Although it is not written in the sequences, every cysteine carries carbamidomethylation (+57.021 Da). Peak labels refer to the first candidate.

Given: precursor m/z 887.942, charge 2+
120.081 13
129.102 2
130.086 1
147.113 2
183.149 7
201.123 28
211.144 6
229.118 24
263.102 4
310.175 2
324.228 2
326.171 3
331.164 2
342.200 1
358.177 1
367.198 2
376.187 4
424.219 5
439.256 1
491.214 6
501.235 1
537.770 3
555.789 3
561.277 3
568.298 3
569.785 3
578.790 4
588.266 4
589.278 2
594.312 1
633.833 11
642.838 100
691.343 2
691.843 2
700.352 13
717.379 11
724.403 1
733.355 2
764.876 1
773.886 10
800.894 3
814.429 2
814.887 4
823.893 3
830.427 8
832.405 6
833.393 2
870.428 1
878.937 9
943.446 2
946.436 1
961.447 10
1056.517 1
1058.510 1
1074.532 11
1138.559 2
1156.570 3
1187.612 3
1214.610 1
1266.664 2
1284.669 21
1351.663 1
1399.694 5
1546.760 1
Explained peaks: {"120.081": "F immonium", "129.102": "y1-H2O", "130.086": "y1-NH3", "147.113": "y1", "183.149": "internal-PI-CO", "201.123": "a2", "211.144": "internal-PI", "229.118": "b2", "263.102": "internal-FD", "310.175": "y2", "324.228": "internal-PII", "326.171": "internal-DPI", "358.177": "b3-H2O", "367.198": "y3", "376.187": "b3", "424.219": "y4", "439.256": "internal-DPII", "491.214": "b4", "537.770": "y9^2", "561.277": "y5", "568.298": "internal-PIIED", "588.266": "b5", "594.312": "y10^2", "633.833": "y11-H2O^2", "642.838": "y11^2", "691.343": "y12-H2O^2", "691.843": "y12-NH3^2", "700.352": "y12^2", "717.379": "y6", "724.403": "internal-PIIEDR", "733.355": "b13^2", "764.876": "y13-H2O^2", "773.886": "y13^2", "814.429": "b7", "814.887": "b14^2", "830.427": "y14^2", "832.405": "y7", "878.937": "p-H2O^2", "943.446": "y8-H2O", "961.447": "y8", "1056.517": "y9-H2O", "1058.510": "b9", "1074.532": "y9", "1187.612": "y10", "1214.610": "b10", "1266.664": "y11-H2O", "1284.669": "y11", "1351.663": "b11", "1399.694": "y12", "1546.760": "y13"}
Best match: DLFDPIIEDRHGGYK
Match confidence: 99%
Modifications: none
Intensity explained: 93%
Protein match: Creatine kinase B-type (CKB, P12277)
Position in protein: 87-101
Species: Homo sapiens
Observed mass: 1773.869 Da

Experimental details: The sample analysed here came from Homo sapiens. Experimental condition: material: colorectal tissue, microdissected cells (FFPE); clinical group: adenoma. The proteins had been digested by trypsin. Fragmentation mode: HCD.